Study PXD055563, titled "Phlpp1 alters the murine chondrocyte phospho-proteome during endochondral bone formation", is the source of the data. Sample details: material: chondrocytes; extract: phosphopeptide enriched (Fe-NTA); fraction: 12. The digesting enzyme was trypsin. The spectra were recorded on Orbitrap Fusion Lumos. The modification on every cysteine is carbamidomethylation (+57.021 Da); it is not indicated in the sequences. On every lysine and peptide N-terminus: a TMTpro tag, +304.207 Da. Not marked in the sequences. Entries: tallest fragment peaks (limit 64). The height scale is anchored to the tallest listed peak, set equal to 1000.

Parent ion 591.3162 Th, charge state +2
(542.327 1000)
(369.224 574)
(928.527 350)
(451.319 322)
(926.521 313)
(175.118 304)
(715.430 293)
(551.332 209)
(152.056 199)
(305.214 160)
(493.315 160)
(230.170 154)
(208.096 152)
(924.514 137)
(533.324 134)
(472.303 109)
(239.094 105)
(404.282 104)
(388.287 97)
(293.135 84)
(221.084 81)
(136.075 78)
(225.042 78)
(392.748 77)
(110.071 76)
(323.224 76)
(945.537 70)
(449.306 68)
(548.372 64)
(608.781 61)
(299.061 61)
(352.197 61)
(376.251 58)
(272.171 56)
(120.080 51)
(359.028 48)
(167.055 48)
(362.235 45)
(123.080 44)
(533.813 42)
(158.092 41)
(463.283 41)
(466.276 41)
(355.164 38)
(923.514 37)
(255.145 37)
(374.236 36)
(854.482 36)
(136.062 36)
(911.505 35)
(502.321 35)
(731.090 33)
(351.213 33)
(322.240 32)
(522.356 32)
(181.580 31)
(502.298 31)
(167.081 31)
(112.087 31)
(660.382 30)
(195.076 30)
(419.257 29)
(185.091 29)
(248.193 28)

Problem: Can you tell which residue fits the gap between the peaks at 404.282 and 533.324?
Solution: They sit 129.042 apart, and that matches glutamate (E) (residue mass 129.043).

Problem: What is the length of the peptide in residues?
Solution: It contains 7 residues.

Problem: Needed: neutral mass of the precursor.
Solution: Taking the proton mass 1.00728 off the m/z and then multiplying by 2 gives 1180.618 Da.

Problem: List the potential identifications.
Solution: VEVT(ph)PPR (prob. 99%)

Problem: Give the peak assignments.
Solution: y(1) at 175.118; y(2) at 272.171; y(3) at 369.224; b(1) at 404.282; b(2) at 533.324; y(1)-NH3 at 158.092; y(2)-NH3 at 255.145; y(3)-H2O at 351.213; y(3)-NH3 at 352.197; y(5)-H3PO4 at 551.332; b(4)-H3PO4 at 715.430; parent-H3PO4++ at 542.327; R-NH3 immonium at 112.087; intact tag at 305.214

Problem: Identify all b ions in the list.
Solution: b1 and b2.

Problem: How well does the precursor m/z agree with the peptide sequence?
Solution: The error is +0.1 ppm, given a calculated m/z of 591.3162.

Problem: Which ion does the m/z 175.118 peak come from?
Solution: You are looking at y(1) at m/z 175.118, which corresponds to the last residue (R), charge 1+.